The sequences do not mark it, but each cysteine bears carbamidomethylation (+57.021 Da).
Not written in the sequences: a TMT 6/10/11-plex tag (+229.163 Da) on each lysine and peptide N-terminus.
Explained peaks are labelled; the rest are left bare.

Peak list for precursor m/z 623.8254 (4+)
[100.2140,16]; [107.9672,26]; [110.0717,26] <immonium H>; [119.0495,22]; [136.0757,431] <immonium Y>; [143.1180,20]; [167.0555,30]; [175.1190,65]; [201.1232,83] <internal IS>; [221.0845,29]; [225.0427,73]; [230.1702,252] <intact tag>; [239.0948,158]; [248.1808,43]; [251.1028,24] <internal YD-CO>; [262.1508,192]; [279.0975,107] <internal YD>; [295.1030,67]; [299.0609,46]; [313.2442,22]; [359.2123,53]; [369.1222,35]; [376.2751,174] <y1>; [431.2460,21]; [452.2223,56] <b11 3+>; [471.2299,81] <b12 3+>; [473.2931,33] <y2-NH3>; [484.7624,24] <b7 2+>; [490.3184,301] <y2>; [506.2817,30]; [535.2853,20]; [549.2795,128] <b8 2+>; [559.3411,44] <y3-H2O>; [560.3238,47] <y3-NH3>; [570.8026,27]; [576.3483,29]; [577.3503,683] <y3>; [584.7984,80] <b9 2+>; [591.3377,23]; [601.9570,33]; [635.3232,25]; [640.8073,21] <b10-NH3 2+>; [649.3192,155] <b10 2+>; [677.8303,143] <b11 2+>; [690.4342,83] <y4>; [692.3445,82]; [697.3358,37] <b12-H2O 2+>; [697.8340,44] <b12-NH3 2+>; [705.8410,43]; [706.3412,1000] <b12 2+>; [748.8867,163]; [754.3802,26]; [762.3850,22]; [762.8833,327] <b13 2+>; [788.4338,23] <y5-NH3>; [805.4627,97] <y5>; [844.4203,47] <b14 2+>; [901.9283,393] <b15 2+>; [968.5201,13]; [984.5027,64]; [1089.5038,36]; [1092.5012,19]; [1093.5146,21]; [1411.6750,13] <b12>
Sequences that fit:
1. GTRGEHTEAEGGIYDISNK - firm, 99%
Theoretical neutral mass: 2491.2709 Da | Share of listed intensity explained: 76% | Cleavages seen: 12 of 18 | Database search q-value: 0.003 | Protein match: Arginine kinase (Q9NH48) | Neutral mass: 2491.272 Da | Order not shown by the fragments: G1-T7

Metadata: Sample species: Eriocheir sinensis. Recorded for this sample: material: androgenic gland. The proteins had been digested by trypsin. Which instrument and fragmentation? Q Exactive HF and HCD.